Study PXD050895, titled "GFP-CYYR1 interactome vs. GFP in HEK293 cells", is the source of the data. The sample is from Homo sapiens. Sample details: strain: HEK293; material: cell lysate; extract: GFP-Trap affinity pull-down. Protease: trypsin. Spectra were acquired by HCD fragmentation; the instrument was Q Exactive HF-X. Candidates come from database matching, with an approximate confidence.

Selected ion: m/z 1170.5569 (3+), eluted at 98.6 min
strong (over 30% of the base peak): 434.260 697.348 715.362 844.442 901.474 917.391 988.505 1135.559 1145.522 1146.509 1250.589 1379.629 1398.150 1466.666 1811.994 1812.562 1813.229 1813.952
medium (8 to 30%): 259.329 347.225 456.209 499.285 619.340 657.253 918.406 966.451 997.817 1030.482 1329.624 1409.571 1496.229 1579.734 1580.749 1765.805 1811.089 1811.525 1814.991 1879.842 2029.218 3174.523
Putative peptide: ESKEQLPPMSEDFLLDALSEDFSGPQNASSLK (good)
Mods: none; Formula: C152H237N37O56S; Cleavages seen: 13 of 31; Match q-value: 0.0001; Precursor neutral mass: 3508.649 Da; Residues whose order the peaks leave open: E1-L6, P7-L15, D16-A17, P25-Q26, N27-A28, S30-K32
Annotation: 347.225 [y3], 434.260 [y4], 456.209 [b4-H2O], 499.285 [internal KEQL], 619.340 [y6], 657.253 [internal PPMSED], 697.348 [b6-H2O], 715.362 [b6], 844.442 [y8], 901.474 [y9], 988.505 [y10], 1135.559 [y11], 1250.589 [y12], 1379.629 [y13], 1398.150 [y26++], 1466.666 [y14], 1579.734 [y15], 1580.749 [y15 M+1], 1765.805 [y17]